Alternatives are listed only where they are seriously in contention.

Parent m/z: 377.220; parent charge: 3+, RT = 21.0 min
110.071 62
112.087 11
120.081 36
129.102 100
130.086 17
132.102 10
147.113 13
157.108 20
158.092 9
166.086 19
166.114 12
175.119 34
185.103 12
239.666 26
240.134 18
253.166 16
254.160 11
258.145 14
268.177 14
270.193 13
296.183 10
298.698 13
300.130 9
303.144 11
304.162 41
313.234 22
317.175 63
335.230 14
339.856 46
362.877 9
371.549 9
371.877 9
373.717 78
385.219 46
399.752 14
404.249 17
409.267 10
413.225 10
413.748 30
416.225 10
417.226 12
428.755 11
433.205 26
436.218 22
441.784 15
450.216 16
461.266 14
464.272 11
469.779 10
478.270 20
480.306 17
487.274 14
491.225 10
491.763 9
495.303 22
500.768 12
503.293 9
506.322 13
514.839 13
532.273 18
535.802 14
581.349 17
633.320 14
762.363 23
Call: RRLATVEER (prob. 99%)
Monoisotopic mass: 1128.6364 Da
Intensity explained: 23%
Bond coverage: 7 of 8
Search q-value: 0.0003
Observed mass: 1128.638 Da
Stretches of unproven order: L3-A4
Interpreted peaks:
304.16 → y2
175.12 → y1
413.75 → b7 2+
433.21 → y3
157.11 → b2 2+
478.27 → b8 2+
532.27 → y4
480.31 → b4-NH3
581.35 → b5-NH3
487.27 → y8 2+
633.32 → y5
112.09 → Imm-R-NH3
409.27 → b3-NH3
296.18 → b2-NH3
158.09 → y1-NH3

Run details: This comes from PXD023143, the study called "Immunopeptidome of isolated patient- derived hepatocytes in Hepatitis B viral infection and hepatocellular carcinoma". Organism(s): Homo sapiens. Measurement was carried out with no protease digestion. MS/MS on Orbitrap Fusion Lumos, fragmentation by HCD.